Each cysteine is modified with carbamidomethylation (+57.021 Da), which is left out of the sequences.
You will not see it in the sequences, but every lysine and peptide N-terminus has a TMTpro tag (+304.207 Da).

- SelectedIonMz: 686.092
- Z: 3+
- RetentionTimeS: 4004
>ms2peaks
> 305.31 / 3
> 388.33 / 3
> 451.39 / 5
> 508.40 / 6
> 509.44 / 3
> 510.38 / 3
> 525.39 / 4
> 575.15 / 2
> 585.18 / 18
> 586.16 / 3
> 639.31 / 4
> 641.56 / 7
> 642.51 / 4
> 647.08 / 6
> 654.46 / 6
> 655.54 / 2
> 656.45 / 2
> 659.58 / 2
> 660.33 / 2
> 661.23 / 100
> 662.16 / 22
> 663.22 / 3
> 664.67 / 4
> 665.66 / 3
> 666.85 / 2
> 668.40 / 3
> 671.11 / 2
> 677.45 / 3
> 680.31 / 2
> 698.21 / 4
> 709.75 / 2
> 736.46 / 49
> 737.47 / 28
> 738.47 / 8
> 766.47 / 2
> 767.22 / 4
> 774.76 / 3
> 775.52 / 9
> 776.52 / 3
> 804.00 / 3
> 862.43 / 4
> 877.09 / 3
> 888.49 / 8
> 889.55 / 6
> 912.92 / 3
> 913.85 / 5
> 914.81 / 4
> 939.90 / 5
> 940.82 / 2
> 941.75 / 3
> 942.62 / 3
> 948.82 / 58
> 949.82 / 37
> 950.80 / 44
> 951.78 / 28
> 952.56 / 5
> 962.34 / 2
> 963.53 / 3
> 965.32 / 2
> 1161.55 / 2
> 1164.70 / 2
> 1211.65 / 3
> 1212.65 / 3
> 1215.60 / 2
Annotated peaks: {"451.39": "y1 +K", "508.40": "y2 +G", "736.46": "y4 +PM", "585.18": "y5++ +K", "641.56": "y6++ +L", "698.21": "y7++ +L", "525.39": "b2 +GY", "775.52": "b4 +HL", "388.33": "b4++", "888.49": "b5 +L", "661.23": "b6++ +K", "509.44": "y2 isotope", "737.47": "y4 isotope", "776.52": "b4 isotope"}
Proposed sequence: GYHLLKPMGK (very high)
Modified residues: only the fixed ones
Molecular formula: C77[13C]21H161N17[15N]6O21S
Calculated mass: 2055.2485 Da
Share of listed intensity explained: 42%
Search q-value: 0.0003
Source protein: Synaptic vesicle membrane protein VAT-1 homolog (Vat1, Q3MIE4)
Location: 283-292
Neutral mass: 2055.254 Da
Residues whose order the peaks leave open: G1-Y2, P7-M8

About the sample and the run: This one is from Rattus norvegicus. Digestion enzyme: trypsin. MS/MS on Orbitrap Fusion Lumos, fragmentation by CID. Expect fragment mass errors of up to 0.5 m/z.